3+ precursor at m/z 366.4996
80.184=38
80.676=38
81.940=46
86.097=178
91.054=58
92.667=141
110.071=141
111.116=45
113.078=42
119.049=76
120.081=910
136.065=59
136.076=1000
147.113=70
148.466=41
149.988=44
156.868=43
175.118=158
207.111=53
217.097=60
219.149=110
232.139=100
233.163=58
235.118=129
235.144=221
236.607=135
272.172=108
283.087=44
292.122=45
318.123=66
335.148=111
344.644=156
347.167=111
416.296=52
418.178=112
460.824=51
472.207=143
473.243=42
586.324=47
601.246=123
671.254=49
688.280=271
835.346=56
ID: YVFSEHC[Carbamidomethyl]R
ID confidence: near certain
Could also be: none found
Mods: carbamidomethylation on C7
Chemical formula: C48H68N14O14S
Theoretical neutral mass: 1096.4760 Da
From protein: Mucin-5B (MUC5B, Q9HC84)
Position in protein: 101-108
Observed mass: 1096.477 Da
Peptide ends: one end was not made by the enzyme
Stretches of unproven order: Y1-V2
Labelled peaks: y1 = 175.12 | y2 = 335.15 | y3 = 472.21 | y3 2+ = 236.61 | y4 = 601.25 | y5 = 688.28 | y5 2+ = 344.64 | y6 = 835.35 | y6 2+ = 418.18 | y2-NH3 = 318.12 | y4-H2O 2+ = 292.12 | y5-NH3 = 671.25 | a2 = 235.14 | immonium H = 110.07 | immonium F = 120.08 | immonium Y = 136.08

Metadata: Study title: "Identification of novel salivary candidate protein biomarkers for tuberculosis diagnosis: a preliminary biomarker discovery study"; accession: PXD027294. The sample under study is from Homo sapiens. Sample conditions: material: saliva. For digestion, trypsin was used. Instrument: Q Exactive, HCD.